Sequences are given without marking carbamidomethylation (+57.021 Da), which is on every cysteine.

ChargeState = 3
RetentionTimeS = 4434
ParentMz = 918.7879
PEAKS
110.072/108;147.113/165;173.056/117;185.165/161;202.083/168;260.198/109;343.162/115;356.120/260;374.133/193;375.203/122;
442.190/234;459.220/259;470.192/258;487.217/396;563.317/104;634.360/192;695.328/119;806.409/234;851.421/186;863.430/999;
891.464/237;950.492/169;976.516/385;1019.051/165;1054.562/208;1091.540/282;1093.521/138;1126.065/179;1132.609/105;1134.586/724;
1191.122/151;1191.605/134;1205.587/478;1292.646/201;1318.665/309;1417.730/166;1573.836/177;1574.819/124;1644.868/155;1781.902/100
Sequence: GDSNICAAAIHAGVVLNDIGGDCTLLK
How sure: confident
Other possibilities: none close
PTMs: only the fixed ones; Calculated mass: 2753.3476 Da; Matched intensity: 80%; Cleavages seen: 19 of 26; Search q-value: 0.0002; Protein: C-type mannose receptor 2 isoform X1 (LOC100537272, A0AC58IBQ2); Location: 1022-1048; Protein's organism: Danio rerio
Marked peaks: 110.072 (immonium H) | 147.113 (y1) | 173.056 (b2) | 202.083 (SN internal) | 260.198 (y2) | 343.162 (LND internal) | 356.120 (b4-18) | 374.133 (b4) | 375.203 (y6(2+)) | 459.220 (a5) | 470.192 (b5-17) | 487.217 (b5) | 634.360 (y5) | 806.409 (y7) | 863.430 (y8) | 891.464 (y17(2+)) | 976.516 (y9) | 1019.051 (y20(2+)) | 1054.562 (y21(2+)) | 1091.540 (y10) | 1126.065 (y22-17(2+)) | 1134.586 (y22(2+)) | 1191.122 (y23(2+)) | 1205.587 (y11) | 1318.665 (y12) | 1417.730 (y13) | 1573.836 (y15) | 1644.868 (y16)

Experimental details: Species sampled: Danio rerio. Experimental condition: material: gastrointestinal tract. Digestion enzyme: trypsin. Fragment spectra were generated by HCD and measured on Q Exactive HF.